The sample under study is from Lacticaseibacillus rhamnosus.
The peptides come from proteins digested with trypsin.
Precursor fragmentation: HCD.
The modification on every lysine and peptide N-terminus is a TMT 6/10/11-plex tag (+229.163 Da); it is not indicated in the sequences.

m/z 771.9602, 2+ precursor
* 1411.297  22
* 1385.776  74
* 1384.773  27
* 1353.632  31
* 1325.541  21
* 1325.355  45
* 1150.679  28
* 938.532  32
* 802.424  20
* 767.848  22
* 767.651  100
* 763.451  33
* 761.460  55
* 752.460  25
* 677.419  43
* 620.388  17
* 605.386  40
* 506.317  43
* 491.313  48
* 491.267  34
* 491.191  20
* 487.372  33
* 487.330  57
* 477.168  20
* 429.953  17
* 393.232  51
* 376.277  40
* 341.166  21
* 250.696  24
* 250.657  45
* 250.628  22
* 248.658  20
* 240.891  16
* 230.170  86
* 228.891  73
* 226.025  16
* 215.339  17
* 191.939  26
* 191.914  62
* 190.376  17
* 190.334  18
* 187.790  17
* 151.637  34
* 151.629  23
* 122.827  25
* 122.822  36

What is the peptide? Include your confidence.
YLVFNGPFK (confidence 99%)

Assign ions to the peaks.
230.17 = whole tag, 376.28 = y1, 393.23 = b1, 506.32 = b2, 605.39 = b3, 620.39 = y3, 677.42 = y4, 752.46 = b4, 763.45 = p-NH3++, 938.53 = y6, 1150.68 = y8

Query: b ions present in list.
b1, b2, b3 and b4.

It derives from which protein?
Peptide ABC transporter substrate-binding protein (BWR10_00980, A0A0E3CQF7), residues 201 to 209.

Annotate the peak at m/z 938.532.
m/z 938.532 corresponds to y6, i.e. the last 6 residues (FNGPFK), charge 1+.

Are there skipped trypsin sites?
Count: 0.